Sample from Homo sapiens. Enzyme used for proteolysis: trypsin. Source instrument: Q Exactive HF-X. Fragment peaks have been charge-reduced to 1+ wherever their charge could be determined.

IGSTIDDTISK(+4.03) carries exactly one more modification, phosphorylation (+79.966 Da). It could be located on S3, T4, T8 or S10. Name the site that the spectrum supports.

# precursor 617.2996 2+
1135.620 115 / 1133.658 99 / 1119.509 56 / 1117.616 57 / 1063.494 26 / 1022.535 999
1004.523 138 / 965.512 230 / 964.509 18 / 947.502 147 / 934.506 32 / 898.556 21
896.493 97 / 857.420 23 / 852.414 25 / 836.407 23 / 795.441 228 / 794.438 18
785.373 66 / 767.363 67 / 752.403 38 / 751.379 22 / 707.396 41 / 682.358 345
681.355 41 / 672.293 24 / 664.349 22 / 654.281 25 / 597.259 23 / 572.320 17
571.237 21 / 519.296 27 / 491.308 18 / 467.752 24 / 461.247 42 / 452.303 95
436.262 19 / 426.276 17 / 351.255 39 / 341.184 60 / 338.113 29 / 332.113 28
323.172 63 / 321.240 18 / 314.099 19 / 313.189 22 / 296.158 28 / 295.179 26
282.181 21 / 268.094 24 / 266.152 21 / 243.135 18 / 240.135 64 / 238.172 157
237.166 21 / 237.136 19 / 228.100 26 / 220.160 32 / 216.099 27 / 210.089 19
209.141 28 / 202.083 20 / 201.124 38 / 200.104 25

It is S3, and not T4, that fits b3 at 338.113 and y8 at 896.493. y6 at 682.358, y7 at 795.441 and y8 at 896.493 can be explained by S3 but not by T8. The site that agrees with y2 at 238.172, y6 at 682.358 and y7 at 795.441 is S3 and not S10. The modification is placed on S3, which gives IGS(+79.97)TIDDTISK(+4.03).

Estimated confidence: near certain, 99%
Marked peaks:
- IS internal, 201.124
- y2-H2O, 220.160
- y2, 238.172
- b3-H3PO4, 240.135
- DDT-H2O internal, 314.099
- DDT internal, 332.113
- b3, 338.113
- b4-H3PO4, 341.184
- y3, 351.255
- y4, 452.303
- y6-H2O, 664.349
- y6, 682.358
- b8-H3PO4, 785.373
- y7, 795.441
- y8, 896.493
- y9-H3PO4, 965.512
- y10-H3PO4, 1022.535
- y9, 1063.494